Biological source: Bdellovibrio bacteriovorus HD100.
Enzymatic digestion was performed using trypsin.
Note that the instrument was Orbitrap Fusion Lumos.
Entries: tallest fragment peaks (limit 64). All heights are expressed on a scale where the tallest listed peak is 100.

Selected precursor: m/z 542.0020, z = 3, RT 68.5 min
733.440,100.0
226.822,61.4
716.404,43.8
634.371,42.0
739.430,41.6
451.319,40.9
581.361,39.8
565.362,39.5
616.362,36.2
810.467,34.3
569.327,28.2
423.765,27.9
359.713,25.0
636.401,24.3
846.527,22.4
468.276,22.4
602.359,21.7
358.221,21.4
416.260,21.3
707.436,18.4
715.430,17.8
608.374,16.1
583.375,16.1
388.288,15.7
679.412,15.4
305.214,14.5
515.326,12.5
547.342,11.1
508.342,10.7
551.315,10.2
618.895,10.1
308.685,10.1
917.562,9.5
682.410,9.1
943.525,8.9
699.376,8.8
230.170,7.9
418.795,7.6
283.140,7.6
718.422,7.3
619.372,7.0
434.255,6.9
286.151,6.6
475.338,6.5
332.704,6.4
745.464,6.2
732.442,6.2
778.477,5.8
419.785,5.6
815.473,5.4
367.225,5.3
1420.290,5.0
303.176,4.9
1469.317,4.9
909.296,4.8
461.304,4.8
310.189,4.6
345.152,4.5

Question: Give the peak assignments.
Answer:
451.319 y1 +K(tmtpro)
565.362 y2 +N
636.401 y3 +A
707.436 y4 +A
778.477 y5 +A
434.255 b1 +(tmtpro)-E
547.342 b2 +I
634.371 b3 +S
733.440 b4 +V
846.527 b5 +L
917.562 b6 +A
619.372 y3-NH3
310.189 y3-NH3++
616.362 b3-H2O
715.430 b4-H2O
305.214 intact tag

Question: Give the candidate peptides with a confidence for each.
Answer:
#1 (tmtpro)-EISVLAAANK(tmtpro) | 99%
Further peaks fit a co-eluting peptide: (tmtpro)-YTLGAVNSVIQR (3+), giving y2 303.176, y3 416.260, y4 515.326, b2 569.327, y5 602.359, b3 682.410, y6 716.404, b4 739.430, b5 810.467, y7 815.473, y9 943.525